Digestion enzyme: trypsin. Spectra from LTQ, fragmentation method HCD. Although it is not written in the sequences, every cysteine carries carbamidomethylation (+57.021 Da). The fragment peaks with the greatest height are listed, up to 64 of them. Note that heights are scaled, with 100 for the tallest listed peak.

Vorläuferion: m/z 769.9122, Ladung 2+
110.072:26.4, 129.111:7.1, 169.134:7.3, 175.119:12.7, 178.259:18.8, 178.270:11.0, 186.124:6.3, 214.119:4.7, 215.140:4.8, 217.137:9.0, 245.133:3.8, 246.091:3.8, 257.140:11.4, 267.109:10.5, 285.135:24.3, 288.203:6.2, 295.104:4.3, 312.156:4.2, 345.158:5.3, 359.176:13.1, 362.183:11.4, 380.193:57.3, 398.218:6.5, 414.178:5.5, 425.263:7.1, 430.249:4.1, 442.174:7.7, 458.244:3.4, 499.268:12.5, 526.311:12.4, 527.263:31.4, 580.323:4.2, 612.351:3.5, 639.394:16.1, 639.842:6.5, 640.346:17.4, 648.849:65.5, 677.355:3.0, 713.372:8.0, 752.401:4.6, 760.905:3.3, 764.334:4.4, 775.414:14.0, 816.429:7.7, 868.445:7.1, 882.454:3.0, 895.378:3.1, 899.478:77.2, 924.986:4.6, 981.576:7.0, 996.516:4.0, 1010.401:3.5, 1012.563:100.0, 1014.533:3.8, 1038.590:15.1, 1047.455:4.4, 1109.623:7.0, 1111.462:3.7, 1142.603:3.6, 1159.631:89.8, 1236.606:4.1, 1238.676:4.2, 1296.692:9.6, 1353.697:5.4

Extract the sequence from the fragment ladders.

The precursor is at m/z 769.9122, its charge is 2+, and its neutral mass is 1537.810 Da.

y ladder as read from the C-terminus, with water plus a proton (19.018) as the base:
y1 175.119: +156.101 = R
y2 288.203: +113.084 = L/I
y3 425.263: +137.060 = H
y4 526.311: +101.048 = T
y5 639.394: +113.083 = L/I
y7 899.478: +260.084 = possibly E + M (order not shown)
y8 1012.563: +113.085 = L/I
y9 1159.631: +147.068 = F
y10 1296.692: +137.061 = H
Gap between the last y ion and the whole peptide (MH+): 242.13 = possibly E + L/I, or K + N (order not shown)

For the b series, read from the N-terminus and start from a proton (1.007):
b(n) 380.193: +379.186 = unidentified residues
b(n) 527.263: +147.070 = F
b(n) 640.346: +113.083 = L/I

These steps get as far as <242.13>HFL<260.084>LTHLR, leaving the gaps open. L stands for leucine or isoleucine, which have the same mass.

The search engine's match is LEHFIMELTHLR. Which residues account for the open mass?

LE accounts for the 242.13 gap (calc. 242.127).
ME accounts for the 260.084 gap (calc. 260.083).
Its calculated mass is 1537.808 Da, and the precursor gives 1537.810.

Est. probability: 0.99
Labelled peaks: 1012.563 -> y8; 1159.631 -> y9; 899.478 -> y7; 648.849 -> y10++; 380.193 -> b3; 527.263 -> b4; 110.072 -> imm H; 285.135 -> int. HF; 640.346 -> b5; 639.394 -> y5; 175.119 -> y1; 499.268 -> a4; 526.311 -> y4; 257.140 -> int. HF-CO; 362.183 -> b3-H2O; 267.109 -> int. EH; 1296.692 -> y10; 217.137 -> int. IM-CO; 713.372 -> y11++; 425.263 -> y3; 398.218 -> int. HFI; 639.842 -> y10-H2O++; 288.203 -> y2; 414.178 -> int. EHF; 215.140 -> a2; 580.323 -> y9++; 245.133 -> int. IM; 1142.603 -> y9-NH3; 612.351 -> a5; 760.905 -> parent-H2O++; 882.454 -> y7-NH3
Apparently also in the isolation window: IPSAVGYQPTLATDMGQM[Oxidation]QER, charge 3, m/z 770.37; its peaks: 764.334 -> y6; 816.429 -> b8; 895.378 -> y7; 1010.401 -> y8; 1014.533 -> b10